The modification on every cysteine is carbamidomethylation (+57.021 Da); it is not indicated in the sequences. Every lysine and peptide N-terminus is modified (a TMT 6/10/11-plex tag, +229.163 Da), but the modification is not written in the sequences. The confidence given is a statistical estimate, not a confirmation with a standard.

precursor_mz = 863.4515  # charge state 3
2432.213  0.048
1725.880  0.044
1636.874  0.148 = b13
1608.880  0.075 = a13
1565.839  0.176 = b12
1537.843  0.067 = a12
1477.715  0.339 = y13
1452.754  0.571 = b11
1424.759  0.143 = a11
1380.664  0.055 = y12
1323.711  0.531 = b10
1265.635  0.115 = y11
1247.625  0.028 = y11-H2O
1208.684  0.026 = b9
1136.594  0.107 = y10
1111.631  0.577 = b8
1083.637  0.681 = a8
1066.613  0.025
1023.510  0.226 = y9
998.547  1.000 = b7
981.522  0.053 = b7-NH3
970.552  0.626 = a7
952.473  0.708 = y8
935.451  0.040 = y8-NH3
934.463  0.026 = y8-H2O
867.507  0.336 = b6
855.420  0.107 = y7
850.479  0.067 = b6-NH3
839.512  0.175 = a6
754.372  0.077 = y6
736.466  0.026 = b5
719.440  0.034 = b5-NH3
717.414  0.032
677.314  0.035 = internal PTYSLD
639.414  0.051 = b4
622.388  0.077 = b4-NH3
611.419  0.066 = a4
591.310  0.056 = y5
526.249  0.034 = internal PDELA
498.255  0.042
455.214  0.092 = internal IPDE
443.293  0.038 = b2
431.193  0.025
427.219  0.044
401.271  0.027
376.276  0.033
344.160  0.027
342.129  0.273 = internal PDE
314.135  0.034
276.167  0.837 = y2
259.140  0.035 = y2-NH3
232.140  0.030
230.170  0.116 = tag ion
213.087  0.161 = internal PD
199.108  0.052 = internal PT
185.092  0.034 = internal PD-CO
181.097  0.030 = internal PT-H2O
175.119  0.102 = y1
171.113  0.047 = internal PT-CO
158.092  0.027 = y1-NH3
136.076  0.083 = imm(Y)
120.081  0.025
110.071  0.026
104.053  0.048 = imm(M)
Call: GRPVPMMIPDELAPTYSLDTR (99%)
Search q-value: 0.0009
Organism: Homo sapiens
Neutral mass: 2587.333 Da
Order not shown by the fragments: G1-R2, P3-V4, S17-D19

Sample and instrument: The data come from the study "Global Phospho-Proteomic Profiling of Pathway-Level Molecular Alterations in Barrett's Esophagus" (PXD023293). Sample species: Homo sapiens. Sample conditions: material: esophageal biopsy; multiplexed: Barrett's esophagus, paired adjacent normal and non-Barrett's control biopsies. Digested with trypsin. For these measurements the instrument was Q Exactive HF-X. Where isotope peaks gave a fragment's charge, it was converted to its singly charged m/z.